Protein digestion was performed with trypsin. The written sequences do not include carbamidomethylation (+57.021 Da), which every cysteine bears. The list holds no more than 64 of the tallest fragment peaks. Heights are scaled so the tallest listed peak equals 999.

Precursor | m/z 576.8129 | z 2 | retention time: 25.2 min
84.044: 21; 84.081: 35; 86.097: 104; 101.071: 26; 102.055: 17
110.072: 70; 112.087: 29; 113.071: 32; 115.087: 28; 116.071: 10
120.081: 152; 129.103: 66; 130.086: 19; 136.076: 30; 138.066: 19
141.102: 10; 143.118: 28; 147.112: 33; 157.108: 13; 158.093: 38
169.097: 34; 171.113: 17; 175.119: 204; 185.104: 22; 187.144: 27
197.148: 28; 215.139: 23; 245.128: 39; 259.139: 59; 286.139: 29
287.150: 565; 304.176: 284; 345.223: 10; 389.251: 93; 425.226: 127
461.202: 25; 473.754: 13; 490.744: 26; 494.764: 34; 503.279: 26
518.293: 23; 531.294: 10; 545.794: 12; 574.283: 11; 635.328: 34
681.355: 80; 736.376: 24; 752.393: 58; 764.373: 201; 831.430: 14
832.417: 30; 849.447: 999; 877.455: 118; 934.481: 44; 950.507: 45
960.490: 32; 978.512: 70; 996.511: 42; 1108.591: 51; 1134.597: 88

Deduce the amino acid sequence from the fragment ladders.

For the precursor at m/z 576.8129 in charge state 2+, the neutral mass is 1151.611 Da.

Starting from water plus a proton (19.018), the y series reads from the C-terminus:
y1 175.119: +156.101 = R
y3 389.251: +214.132 = a gap that may be L/I + T (this step gives no order)
y4 518.293: +129.042 = E
y5 681.355: +163.062 = Y
y6 752.393: +71.038 = A
y7 849.447: +97.054 = P
Remainder from the last y ion to MH+: 303.17 = a gap that may be F + R (this step gives no order)

b ions: N-terminus first, starting mass one proton (1.007):
b2 304.176: +303.169 = a gap that may be F + R (this step gives no order)
b(n) 635.328: +331.152 = an unresolved gap
b(n) 764.373: +129.045 = E
b(n) 877.455: +113.082 = L/I
b(n) 978.512: +101.057 = T
Spacing between the final b ion and MH+ minus water: 156.10 = R

These singly charged ions give only part of the sequence: (303.169 Da)PAYELTR. Each L may be isoleucine.

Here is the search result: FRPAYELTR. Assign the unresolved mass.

FR weighs 303.170, for the gap of 303.169.
The peptide's calculated mass is 1151.609 Da.

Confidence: very high
Peak identities:
84.04 → E-H2O immonium
86.10 → L/I immonium
102.06 → E immonium
112.09 → R-NH3 immonium
120.08 → F immonium
136.08 → Y immonium
141.10 → PA-CO internal
157.11 → y1-H2O
158.09 → y1-NH3
169.10 → PA internal
175.12 → y1
187.14 → LT-CO internal
215.14 → LT internal
259.14 → y2-NH3
287.15 → b2-NH3
304.18 → b2
389.25 → y3
425.23 → y7²⁺
461.20 → PAYE internal
494.76 → y8-NH3²⁺
503.28 → y8²⁺
518.29 → y4
574.28 → PAYEL internal
635.33 → b5
681.36 → y5
736.38 → a6
752.39 → y6
764.37 → b6
831.43 → y7-H2O
832.42 → y7-NH3
849.45 → y7
877.46 → b7
950.51 → a8
960.49 → b8-H2O
978.51 → b8